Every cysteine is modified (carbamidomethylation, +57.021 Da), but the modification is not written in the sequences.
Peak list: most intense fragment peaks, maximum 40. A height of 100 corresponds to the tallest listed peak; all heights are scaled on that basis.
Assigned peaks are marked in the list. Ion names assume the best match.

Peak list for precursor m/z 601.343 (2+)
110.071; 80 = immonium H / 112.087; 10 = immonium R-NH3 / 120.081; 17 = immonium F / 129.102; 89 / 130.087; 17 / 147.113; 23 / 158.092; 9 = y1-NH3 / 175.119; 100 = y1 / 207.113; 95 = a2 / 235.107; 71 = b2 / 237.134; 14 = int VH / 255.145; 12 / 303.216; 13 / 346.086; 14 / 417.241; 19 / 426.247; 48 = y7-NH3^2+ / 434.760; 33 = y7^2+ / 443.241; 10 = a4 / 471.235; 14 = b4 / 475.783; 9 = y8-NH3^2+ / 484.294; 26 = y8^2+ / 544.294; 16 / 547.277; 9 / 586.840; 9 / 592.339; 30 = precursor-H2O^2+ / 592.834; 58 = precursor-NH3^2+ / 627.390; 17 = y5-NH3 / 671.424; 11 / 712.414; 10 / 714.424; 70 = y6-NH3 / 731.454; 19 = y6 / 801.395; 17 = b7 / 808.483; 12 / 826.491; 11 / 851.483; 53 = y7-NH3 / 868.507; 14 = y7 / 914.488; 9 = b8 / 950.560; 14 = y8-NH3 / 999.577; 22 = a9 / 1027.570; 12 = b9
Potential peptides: {"SFVHSSRLIR": 0.99}
Monoisotopic mass: 1200.6727 Da
Neutral mass: 1200.671 Da
Order taken from the database: S1-F2, S5-R7

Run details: Which fragmentation method? HCD. These are synthetic peptides, not a digest.